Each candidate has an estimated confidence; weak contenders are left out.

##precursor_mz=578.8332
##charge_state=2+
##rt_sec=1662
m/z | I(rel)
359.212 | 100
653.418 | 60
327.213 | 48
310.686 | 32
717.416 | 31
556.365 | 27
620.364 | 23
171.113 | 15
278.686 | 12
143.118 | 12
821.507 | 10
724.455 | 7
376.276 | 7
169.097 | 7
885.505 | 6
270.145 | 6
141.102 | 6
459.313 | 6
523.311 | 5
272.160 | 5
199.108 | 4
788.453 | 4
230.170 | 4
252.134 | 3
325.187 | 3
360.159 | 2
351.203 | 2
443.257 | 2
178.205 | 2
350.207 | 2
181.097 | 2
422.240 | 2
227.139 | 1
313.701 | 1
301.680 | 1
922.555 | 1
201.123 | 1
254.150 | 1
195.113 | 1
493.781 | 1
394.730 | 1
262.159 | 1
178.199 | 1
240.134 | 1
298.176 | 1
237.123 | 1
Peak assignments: 359.212 is y4++; 653.418 is y4-CH4SO; 327.213 is y4-CH4SO++; 717.416 is y4; 556.365 is y3-CH4SO; 620.364 is y3; 171.113 is b2; 143.118 is a2; 821.507 is y6-CH4SO; 724.455 is y5-CH4SO; 376.276 is y1; 169.097 is int. PA; 885.505 is y6; 270.145 is int. TPA; 141.102 is int. PA-CO; 459.313 is y2-CH4SO; 523.311 is y2; 272.160 is b3; 199.108 is int. TP; 788.453 is y5; 230.170 is intact tag; 252.134 is int. TPA-H2O; 351.203 is b4-H2O; 443.257 is y6++; 181.097 is int. TP-H2O; 422.240 is b5-H2O; 922.555 is y7-CH4SO; 201.123 is int. VT; 254.150 is b3-H2O; 195.113 is int. PP; 493.781 is y7++; 394.730 is y5++; 298.176 is int. VTP
Sequence: AVTPAPPM[Oxidation]K[TMT6plex]
Assignment confidence: 99%
Other possibilities: none close
Chemical formula: C49[13C]4H90N11[15N]O14S; Calculated monoisotopic mass: 1155.6525 Da; Precursor mass error: -0.5 ppm; Explained intensity: 87%; Backbone bonds with an ion: 7 of 8; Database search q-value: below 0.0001; Protein match: NADH dehydrogenase [ubiquinone] 1 alpha subcomplex subunit 7 (Ndufa7, Q9Z1P6); Location: 94-102; Observed mass: 1155.652 Da; Order not fixed by the main ion series: A1-V2

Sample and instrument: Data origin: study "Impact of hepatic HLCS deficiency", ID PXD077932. Sample organism: Mus musculus. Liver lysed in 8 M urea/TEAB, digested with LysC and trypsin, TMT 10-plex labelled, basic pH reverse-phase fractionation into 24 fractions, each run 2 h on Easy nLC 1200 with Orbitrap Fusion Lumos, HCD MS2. The sample: run type: fraction series; material: liver; genotype: Hlcs floxed; time: 24 h fasted; tmt mix: eGFP-injected control and iCre-injected Hlcs liver knockout; fraction: 22. Enzymatic digestion was performed using trypsin. MS instrument: Orbitrap Fusion Lumos | fragmentation: HCD.